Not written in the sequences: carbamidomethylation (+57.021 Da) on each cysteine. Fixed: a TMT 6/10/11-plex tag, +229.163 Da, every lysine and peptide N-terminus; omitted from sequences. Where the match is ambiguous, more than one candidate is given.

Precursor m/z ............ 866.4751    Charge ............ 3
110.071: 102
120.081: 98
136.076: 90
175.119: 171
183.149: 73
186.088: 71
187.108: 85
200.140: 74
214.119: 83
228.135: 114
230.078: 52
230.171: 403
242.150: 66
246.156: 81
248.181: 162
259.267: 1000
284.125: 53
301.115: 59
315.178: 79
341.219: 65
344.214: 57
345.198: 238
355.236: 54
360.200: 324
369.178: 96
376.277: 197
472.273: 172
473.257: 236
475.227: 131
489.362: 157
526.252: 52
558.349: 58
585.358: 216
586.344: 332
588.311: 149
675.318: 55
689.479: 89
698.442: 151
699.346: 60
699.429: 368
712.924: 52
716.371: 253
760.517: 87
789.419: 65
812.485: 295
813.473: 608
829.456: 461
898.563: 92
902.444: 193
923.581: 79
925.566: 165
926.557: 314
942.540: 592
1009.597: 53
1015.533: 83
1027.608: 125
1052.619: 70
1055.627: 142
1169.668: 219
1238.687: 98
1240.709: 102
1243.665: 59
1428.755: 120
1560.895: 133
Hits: {"N[Deamidated]QILNLTTDNANILLQIDNAR": "65%", "NQILN[Deamidated]LTTDNANILLQIDNAR": "30%"}
Taxon: Homo sapiens
Observed mass: 2596.403 Da
Peak labels under the best match: y1 = 175.12, y2 = 246.16, y3 = 360.20, y4 = 475.23, y5 = 588.31, y6 = 716.37, y7 = 829.46, y8 = 942.54, y9 = 1055.63, y10 = 1169.67, y11 = 1240.71, b1 = 345.20, b2 = 473.26, b3 = 586.34, b4 = 699.43, b5 = 813.47, b6 = 926.56, b7 = 1027.61, b9 = 1243.67, b11 = 1428.76, y6-NH3 = 699.35, b7-H2O = 1009.60, a3 = 558.35, a6 = 898.56, internal NA = 186.09, internal LN-CO = 200.14, internal LN = 228.14, internal DN = 230.08, internal QI = 242.15, internal DNA = 301.12, internal ILN = 341.22, internal QIL = 355.24, intact tag = 230.17

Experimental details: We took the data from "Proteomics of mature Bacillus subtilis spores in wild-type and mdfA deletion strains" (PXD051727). The sample originates from Bacillus subtilis PY79. Sample details: strain: PY79; material: mature spores; extract: high pH reversed-phase peptide fraction; fraction: 4. Digest: trypsin. Measurements were performed with Orbitrap Fusion as the instrument.